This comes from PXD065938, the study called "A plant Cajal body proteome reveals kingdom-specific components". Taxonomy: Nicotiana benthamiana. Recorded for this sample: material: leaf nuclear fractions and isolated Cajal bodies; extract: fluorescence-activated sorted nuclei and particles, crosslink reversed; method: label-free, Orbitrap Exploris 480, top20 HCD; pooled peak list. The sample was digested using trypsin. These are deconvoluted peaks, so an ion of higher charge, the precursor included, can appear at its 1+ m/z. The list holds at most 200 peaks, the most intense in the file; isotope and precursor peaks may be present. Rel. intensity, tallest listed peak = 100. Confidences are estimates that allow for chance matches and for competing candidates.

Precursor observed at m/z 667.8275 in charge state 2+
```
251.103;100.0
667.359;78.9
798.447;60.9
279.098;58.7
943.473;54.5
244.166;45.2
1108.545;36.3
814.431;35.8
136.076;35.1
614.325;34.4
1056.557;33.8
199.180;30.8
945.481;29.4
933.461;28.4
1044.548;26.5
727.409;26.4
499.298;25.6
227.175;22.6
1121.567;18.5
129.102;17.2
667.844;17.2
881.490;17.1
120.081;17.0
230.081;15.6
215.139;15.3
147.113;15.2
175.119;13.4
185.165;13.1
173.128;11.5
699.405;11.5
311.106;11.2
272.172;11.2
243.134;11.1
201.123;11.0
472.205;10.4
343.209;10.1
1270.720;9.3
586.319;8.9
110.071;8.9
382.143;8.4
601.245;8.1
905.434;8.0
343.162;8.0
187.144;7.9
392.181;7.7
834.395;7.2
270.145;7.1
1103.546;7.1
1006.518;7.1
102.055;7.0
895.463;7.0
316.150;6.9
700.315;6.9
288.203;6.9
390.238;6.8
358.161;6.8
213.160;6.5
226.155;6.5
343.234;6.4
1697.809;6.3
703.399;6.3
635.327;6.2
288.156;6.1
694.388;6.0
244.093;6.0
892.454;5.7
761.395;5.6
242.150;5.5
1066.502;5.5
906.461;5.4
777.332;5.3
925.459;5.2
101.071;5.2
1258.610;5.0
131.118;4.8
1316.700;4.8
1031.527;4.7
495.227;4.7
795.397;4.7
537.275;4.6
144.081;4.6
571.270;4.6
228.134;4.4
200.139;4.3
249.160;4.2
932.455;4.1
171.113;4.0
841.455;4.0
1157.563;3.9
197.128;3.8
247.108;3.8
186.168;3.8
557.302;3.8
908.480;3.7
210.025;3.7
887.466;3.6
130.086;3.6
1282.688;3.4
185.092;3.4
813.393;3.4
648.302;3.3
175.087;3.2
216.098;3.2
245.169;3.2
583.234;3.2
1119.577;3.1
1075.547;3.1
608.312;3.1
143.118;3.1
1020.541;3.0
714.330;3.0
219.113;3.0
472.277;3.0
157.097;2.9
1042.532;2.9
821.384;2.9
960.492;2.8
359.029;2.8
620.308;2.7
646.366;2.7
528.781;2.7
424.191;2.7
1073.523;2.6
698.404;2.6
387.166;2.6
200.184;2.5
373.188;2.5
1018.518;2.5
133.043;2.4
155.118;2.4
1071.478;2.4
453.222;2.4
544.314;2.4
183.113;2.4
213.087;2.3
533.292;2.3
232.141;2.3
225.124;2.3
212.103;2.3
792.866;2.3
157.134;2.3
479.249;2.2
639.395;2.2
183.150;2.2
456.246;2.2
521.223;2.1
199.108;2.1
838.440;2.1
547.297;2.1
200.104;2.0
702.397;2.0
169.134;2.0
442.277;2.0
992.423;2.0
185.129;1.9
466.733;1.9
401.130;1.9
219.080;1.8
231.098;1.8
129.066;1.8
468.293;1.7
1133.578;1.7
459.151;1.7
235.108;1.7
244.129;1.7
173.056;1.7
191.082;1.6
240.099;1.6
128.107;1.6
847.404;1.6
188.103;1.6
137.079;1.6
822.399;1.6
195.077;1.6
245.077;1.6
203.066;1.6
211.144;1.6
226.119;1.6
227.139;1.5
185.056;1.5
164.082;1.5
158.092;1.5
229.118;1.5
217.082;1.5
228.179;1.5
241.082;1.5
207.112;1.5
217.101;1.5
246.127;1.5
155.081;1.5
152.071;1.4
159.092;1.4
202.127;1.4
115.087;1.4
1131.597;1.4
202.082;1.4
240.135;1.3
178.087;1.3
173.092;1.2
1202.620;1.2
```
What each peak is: 147.113 y1 +K, 244.166 y2 +P, 343.234 y3 +V, 472.277 y4 +E, 586.319 y5 +N, 699.405 y6 +I, 814.431 y7 +D, 943.473 y8 +E, 1056.557 y9 +L, 528.781 y9^2+, 279.098 b2 +DY, 392.181 b3 +L, 521.223 b4 +E, 992.423 b8, 129.102 y1-H2O, 130.086 y1-NH3, 226.155 y2-H2O, 227.139 y2-NH3, 925.459 y8-H2O, 251.103 a2, 343.162 int. DIN, 358.161 int. LED, 456.246 int. INEV, 472.205 int. EDIN, 102.055 imm. E, 136.076 imm. Y, 137.079 imm. Y isotope, 245.169 y2 isotope
Best hit: DYLEDINEVPK (confidence 0.99)
Formula: C59H91N13O22
Calculated monoisotopic mass: 1333.6402 Da
Mass error: +0.2 ppm
Matched intensity: 31%
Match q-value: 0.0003
Neutral mass: 1333.640 Da
Order not fixed by the main ion series: D1-Y2